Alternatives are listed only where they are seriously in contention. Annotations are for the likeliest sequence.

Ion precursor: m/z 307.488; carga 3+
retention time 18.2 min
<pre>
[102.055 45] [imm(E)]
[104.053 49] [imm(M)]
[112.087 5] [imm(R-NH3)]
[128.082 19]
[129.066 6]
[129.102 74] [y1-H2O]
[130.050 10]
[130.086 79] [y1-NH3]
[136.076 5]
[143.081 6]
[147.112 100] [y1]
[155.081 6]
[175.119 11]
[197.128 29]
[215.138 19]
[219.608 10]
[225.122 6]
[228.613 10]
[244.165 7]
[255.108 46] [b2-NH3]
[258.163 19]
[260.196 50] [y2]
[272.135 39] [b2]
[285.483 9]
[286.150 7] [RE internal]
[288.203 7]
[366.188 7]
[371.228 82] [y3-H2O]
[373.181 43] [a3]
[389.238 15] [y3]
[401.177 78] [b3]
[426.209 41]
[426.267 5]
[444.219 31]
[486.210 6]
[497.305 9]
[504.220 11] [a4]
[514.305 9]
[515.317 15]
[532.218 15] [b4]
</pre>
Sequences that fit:
* DREMELK (secure)
Mods: none; Chemical formula: C37H65N11O14S; Calculated monoisotopic mass: 919.4433 Da; Share of listed intensity explained: 71%; Bonds covered: 5 of 6; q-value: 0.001; Residues the ladder does not order: D1-R2

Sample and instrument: The sample was sourced from Marchantia polymorpha. Sample details: run type: fraction series; material: thallus with rhizoids; pooled conditions: Tak-1, Tak-2, Mpfer-1, Mpmri-1; extract: strong cation exchange fractionation; fraction: SCX fraction 7. Protease for the digest: trypsin. Fragment spectra were generated by HCD and measured on Q Exactive Plus.